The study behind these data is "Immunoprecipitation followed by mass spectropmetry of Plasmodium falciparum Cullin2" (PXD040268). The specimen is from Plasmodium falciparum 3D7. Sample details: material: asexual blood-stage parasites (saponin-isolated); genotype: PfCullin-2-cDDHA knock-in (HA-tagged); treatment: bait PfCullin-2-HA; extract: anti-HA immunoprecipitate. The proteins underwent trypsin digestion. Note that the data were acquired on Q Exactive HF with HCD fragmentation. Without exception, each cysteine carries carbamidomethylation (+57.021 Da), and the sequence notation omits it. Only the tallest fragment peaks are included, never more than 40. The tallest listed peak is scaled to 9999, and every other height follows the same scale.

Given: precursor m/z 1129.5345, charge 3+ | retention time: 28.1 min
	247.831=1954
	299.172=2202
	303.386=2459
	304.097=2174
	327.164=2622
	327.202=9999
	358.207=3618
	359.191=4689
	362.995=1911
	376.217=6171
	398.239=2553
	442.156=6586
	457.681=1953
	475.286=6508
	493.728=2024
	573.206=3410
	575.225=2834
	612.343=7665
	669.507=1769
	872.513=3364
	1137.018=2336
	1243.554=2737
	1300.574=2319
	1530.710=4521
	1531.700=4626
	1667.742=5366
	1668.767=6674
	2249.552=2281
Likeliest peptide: VVQASDGMITNNNMMIHNNNNSDFLHVQTK (prob. 0.90)
Mods: none; Chemical formula: C140H224N44O48S3; Theoretical neutral mass: 3385.5602 Da; Explained intensity: 54%; Backbone bonds with an ion: 7 of 29; From protein: Exported protein 3 (PF3D7_1024800, Q8IJF6); Organism: Plasmodium falciparum
Fragment assignments:
	247.831=1954 (unknown)
	299.172=2202 (internal VQA)
	303.386=2459 (unknown)
	304.097=2174 (internal DGM)
	327.164=2622 (unknown)
	327.202=9999 (b3)
	358.207=3618 (y3-H2O)
	359.191=4689 (y3-NH3)
	362.995=1911 (unknown)
	376.217=6171 (y3)
	398.239=2553 (b4)
	442.156=6586 (unknown)
	457.681=1953 (unknown)
	475.286=6508 (y4)
	493.728=2024 (unknown)
	573.206=3410 (unknown)
	575.225=2834 (unknown)
	612.343=7665 (y5)
	669.507=1769 (unknown)
	872.513=3364 (unknown)
	1137.018=2336 (unknown)
	1243.554=2737 (y21++)
	1300.574=2319 (unknown)
	1530.710=4521 (y13)
	1531.700=4626 (y13 13C)
	1667.742=5366 (unknown)
	1668.767=6674 (unknown)
	2249.552=2281 (unknown)